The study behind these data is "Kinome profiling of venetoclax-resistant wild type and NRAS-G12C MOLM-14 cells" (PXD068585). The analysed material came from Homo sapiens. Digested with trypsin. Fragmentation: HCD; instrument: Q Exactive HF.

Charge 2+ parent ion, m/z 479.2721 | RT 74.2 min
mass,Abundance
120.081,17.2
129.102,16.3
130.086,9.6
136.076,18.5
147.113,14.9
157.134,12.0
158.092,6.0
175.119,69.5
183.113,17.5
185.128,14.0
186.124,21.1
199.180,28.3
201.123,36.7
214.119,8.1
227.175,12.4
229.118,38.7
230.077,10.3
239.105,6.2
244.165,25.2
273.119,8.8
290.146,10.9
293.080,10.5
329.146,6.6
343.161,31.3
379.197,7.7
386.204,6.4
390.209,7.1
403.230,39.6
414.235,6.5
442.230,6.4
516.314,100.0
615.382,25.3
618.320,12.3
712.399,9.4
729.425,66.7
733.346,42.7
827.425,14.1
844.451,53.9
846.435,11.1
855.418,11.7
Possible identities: {"LDNVLLDR": 0.99}
Elemental formula: C41H72N12O14
Mass error: +0.6 ppm
Explained intensity: 71%
Cleavages seen: 7 of 7
Protein: Protein kinase C delta type (PRKCD, Q05655)
Location: 476-483
Protein's organism: Homo sapiens
Precursor neutral mass: 956.530 Da
Stretches of unproven order: none
Annotated peaks: 175.12: y_1; 290.15: y_2; 403.23: y_3; 516.31: y_4; 615.38: y_5; 729.43: y_6; 844.45: y_7; 229.12: b_2; 343.16: b_3; 442.23: b_4; 158.09: y_1-NH3; 273.12: y_2-NH3; 386.20: y_3-NH3; 712.40: y_6-NH3; 827.43: y_7-NH3; 201.12: a_2; 414.24: a_4; 186.12: NV-CO internal; 199.18: LL-CO internal; 214.12: NV internal; 227.18: LL internal; 230.08: DN internal; 329.15: DNV internal